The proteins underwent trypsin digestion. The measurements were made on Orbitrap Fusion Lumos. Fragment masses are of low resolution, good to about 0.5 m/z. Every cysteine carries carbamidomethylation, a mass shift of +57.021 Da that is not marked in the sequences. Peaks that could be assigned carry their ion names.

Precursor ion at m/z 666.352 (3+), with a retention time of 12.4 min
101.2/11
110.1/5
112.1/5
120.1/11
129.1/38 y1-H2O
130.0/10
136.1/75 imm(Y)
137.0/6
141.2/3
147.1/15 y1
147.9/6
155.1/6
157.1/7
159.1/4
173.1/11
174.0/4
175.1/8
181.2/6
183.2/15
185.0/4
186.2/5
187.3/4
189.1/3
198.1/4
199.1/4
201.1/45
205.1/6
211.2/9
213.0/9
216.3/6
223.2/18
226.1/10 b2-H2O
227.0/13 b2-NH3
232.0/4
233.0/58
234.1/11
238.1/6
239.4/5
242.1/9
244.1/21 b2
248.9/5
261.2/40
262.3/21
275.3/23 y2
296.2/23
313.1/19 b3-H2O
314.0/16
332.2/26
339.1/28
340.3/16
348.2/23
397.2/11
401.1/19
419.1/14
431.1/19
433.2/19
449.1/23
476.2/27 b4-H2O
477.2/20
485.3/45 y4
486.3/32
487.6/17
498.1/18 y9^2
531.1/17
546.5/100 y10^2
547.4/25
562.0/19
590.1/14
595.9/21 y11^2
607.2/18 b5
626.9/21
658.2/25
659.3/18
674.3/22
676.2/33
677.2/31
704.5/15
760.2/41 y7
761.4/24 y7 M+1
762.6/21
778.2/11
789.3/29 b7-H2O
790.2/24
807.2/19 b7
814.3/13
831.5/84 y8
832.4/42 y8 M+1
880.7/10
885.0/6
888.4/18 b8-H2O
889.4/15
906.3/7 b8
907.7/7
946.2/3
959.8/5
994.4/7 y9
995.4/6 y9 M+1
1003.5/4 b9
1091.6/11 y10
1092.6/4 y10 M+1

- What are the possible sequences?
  {"QDSYISLVPYASGMPIKK": "high, 99%"}

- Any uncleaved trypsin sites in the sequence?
  1, namely after K17.